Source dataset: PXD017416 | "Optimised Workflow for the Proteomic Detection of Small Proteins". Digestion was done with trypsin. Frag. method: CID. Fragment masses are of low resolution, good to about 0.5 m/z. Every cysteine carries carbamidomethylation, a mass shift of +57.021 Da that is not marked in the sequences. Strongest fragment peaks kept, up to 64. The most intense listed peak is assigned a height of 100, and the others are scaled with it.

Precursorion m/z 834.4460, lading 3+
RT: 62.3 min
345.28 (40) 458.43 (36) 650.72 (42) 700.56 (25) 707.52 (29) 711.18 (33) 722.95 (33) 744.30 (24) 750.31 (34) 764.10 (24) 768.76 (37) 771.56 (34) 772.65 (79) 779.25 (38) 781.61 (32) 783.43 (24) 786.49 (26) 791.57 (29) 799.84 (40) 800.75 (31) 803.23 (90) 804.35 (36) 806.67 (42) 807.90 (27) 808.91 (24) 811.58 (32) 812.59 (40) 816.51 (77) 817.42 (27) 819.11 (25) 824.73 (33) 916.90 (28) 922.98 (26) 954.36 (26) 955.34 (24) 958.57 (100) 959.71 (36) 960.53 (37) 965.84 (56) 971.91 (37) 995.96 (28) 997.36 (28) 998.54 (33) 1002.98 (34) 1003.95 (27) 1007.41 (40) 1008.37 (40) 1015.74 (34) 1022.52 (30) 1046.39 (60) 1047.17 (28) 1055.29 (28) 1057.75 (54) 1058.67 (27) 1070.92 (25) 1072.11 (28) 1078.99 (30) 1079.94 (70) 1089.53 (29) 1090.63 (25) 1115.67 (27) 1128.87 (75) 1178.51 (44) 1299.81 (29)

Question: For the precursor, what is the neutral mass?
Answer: 2500.316 Da, found by subtracting 1.00728 from the m/z and multiplying the difference by 3.

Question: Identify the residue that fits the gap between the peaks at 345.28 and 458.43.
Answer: The spacing comes out at 113.15. That corresponds to leucine or isoleucine (L/I), residue mass 113.08.

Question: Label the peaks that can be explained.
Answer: y3 +VVK = 345.28; y4 +I = 458.43; y6 +EL = 700.56; y8 +EE = 958.57; y9 +V = 1057.75; y11 +NQ = 1299.81; y11²⁺ = 650.72; y14²⁺ +AQL = 806.67; y17²⁺ +NES = 971.91; y18²⁺ +A = 1007.41; b7 = 803.23; b10 +SAQ = 1089.53; b13²⁺ +LNQ = 722.95; b14²⁺ +V = 772.65; b17²⁺ +EEE = 965.84; b18²⁺ +L = 1022.52; b19²⁺ +I = 1078.99; b20²⁺ +V = 1128.87; b21²⁺ +V = 1178.51; b7-NH3 = 786.49; b7 13C = 804.35; y8 13C = 959.71; y9 13C = 1058.67; b10 13C = 1090.63

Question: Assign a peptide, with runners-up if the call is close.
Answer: LFDIANESAQLNQVEEELIVVK
Reliability: 99%

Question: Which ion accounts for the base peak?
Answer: The peak at m/z 958.57 is the ion y8, which here means the last 8 residues (EEELIVVK), charge 1+.

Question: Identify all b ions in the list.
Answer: b7, b10, b13, b14, b17, b18, b19, b20 and b21.

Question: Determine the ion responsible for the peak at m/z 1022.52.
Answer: The peak at m/z 1022.52 is assigned to b18²⁺, which represents the first 18 residues (LFDIANESAQLNQVEEEL), charge 2+.

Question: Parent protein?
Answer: ATP synthase subunit delta (atpH, P37811), residues 14 to 35.